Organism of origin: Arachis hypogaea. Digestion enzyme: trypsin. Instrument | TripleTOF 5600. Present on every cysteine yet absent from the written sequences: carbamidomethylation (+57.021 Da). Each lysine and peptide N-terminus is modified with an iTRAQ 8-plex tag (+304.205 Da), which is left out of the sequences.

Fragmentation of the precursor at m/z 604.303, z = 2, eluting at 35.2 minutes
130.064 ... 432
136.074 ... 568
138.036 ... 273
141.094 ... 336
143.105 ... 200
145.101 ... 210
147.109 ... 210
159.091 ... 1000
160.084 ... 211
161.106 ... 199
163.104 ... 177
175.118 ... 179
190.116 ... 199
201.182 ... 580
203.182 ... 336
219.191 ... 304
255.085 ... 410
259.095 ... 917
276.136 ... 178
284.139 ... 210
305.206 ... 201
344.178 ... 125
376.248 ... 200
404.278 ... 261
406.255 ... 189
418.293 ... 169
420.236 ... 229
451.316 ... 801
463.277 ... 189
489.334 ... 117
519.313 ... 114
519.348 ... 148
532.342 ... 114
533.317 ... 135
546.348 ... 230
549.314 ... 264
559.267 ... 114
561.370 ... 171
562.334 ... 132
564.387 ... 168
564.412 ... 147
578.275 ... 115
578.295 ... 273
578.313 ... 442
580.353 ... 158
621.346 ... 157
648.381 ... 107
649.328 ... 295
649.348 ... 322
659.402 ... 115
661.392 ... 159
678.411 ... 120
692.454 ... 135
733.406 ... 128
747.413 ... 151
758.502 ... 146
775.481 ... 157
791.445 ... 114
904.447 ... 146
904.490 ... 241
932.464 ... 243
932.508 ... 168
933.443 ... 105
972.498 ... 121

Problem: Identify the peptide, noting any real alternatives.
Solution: TGDAPWWA (prob. 95%)

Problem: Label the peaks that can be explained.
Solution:
y2: 276.14
y4: 559.27
b1: 406.26
b2: 463.28
b3: 578.31
b4: 649.35
b6: 932.46
a6: 904.49
imm(W): 159.09

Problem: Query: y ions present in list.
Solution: y2 and y4.

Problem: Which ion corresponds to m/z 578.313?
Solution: m/z 578.313 is assigned as b3, that is, the first 3 residues (TGD), charge 1+.

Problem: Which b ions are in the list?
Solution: b1, b2, b3, b4 and b6.